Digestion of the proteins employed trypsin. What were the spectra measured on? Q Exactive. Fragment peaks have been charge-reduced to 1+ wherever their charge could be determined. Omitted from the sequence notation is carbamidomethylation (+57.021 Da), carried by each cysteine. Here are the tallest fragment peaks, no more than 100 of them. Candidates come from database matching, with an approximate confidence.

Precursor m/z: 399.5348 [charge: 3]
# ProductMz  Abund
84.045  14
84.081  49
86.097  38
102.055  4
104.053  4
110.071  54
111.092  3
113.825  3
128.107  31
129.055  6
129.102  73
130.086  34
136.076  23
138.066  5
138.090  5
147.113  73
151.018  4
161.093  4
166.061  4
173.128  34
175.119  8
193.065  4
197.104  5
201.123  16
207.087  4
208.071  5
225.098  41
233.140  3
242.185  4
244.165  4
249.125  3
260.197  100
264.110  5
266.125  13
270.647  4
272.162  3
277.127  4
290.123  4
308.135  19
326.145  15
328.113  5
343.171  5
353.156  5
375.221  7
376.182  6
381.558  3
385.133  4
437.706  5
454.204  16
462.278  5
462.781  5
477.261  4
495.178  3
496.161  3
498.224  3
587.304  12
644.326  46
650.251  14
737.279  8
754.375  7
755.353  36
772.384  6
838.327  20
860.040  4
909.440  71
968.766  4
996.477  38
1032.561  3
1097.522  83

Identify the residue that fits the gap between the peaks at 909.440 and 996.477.
Peak-to-peak difference 87.037; matches serine (S), residue mass 87.032.

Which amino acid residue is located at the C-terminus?
Lysine, symbol K.

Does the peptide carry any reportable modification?
No.

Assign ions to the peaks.
147.113	y1 +K
260.197	y2 +L
375.221	y3 +D
587.304	y5 +PD
644.326	y6 +G
772.384	y7 +Q
909.440	y8 +H
996.477	y9 +S
1097.522	y10 +T
201.123	b2 +VT
129.102	y1-H2O
130.086	y1-NH3
242.185	y2-H2O
754.375	y7-H2O
755.353	y7-NH3
173.128	a2
197.104	int SH-CO
207.087	int SH-H2O
225.098	int SH
266.125	int HQ
308.135	int TSH-H2O
326.145	int TSH
328.113	int PDD
353.156	int SHQ
385.133	int GPDD
454.204	int TSHQ
84.045	imm. Q-NH3
84.081	imm. K-NH3
86.097	imm. L/I
110.071	imm. H

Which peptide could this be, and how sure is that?
VTSHQGPDDLK [firm, 99%]

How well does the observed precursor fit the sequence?
The deviation from the calculated m/z of 399.5350 is -0.6 ppm.